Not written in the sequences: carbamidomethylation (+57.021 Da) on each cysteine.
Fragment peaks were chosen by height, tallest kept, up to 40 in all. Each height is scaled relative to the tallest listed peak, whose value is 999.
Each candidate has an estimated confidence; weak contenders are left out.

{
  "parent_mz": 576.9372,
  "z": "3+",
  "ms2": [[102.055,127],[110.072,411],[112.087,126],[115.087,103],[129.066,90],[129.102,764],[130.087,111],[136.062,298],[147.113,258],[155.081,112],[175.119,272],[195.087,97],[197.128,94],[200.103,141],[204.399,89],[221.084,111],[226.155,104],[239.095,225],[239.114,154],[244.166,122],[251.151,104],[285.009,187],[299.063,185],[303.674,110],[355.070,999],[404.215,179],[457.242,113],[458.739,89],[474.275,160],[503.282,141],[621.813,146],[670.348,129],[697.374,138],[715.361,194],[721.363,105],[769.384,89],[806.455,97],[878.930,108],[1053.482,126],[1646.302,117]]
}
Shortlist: no reliable match
Observed mass: 1727.790 Da

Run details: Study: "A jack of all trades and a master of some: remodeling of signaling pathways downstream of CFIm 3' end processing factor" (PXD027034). Source organism: Homo sapiens. Instrument = Q Exactive HF.